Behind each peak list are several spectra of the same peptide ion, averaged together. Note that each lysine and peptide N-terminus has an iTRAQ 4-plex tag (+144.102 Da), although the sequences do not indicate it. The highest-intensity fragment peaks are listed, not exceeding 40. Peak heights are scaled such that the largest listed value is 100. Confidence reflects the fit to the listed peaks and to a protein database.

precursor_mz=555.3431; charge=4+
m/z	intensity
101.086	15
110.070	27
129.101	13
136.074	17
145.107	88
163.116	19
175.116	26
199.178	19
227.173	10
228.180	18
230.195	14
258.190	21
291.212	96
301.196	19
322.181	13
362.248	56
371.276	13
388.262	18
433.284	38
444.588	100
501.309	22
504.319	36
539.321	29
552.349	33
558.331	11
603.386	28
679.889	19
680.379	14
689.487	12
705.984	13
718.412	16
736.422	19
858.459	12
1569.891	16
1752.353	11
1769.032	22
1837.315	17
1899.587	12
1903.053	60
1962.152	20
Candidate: LLIEKDDLKDVAAAK [0.99]
Elemental formula: C89[13C]12H176N22[15N]4O28 | Theoretical neutral mass: 2217.3431 Da | Bonds covered: 9 of 14 | Stretches of unproven order: I3-D7, L8-K9
Marked peaks: 291.212 y1; 145.107 cleaved tag; 362.248 y2; 433.284 y3; 504.319 y4; 552.349 y8++; 539.321 b10+++; 603.386 y5; 1769.032 b12-NH3; 501.309 internal DLK; 258.190 b1; 718.412 y6; 230.195 a1; 371.276 b2; 558.331 b7++

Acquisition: The analysed material came from Arabidopsis thaliana. Which fragmentation method? HCD.